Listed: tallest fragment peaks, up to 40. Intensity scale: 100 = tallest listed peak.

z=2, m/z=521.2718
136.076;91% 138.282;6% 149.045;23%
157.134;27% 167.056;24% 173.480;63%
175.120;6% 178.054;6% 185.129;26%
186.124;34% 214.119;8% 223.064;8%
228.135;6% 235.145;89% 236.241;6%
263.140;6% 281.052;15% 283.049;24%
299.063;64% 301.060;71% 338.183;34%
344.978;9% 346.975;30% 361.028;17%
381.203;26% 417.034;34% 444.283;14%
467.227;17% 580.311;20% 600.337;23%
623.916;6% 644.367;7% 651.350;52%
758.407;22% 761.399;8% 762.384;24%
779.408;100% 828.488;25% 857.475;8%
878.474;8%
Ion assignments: 136.076 = imm Y, 157.134 = int AI-CO, 175.120 = y(1), 185.129 = int AI, 228.135 = int VQ, 235.145 = a(2), 263.140 = b(2), 338.183 = y(2), 381.203 = y(6)-H2O 2+, 467.227 = y(3), 580.311 = y(4), 651.350 = y(5), 761.399 = y(6)-H2O, 762.384 = y(6)-NH3, 779.408 = y(6), 878.474 = y(7)
Plausible peptides:
1) YVQAIEYR - 99%
Elemental formula: C48H72N12O14 | Calculated mass: 1040.5291 Da | Mass error: -0.0 ppm | Explained intensity: 50% | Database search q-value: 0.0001 | Source protein: Oxidoreductase, FAD/iron-sulfur cluster-binding domain protein (DVU_3071, Q726N5) | Taxon: Nitratidesulfovibrio vulgaris | Observed mass: 1040.529 Da | Order not fixed by the main ion series: none

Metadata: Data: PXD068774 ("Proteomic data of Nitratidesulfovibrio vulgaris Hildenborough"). The sample was sourced from Nitratidesulfovibrio vulgaris str. Hildenborough. Conditions of this sample: strain: Hildenborough DSM 644; material: whole cell pellet; treatment: no sulfamethoxazole; dose: 0 µM; medium: hydrogen, acetate, sulfate; time: day 31, late stationary phase; extract: tryptic digest of crude extract. Proteolysis was carried out with trypsin. Fragmentation: HCD; instrument: Orbitrap Fusion.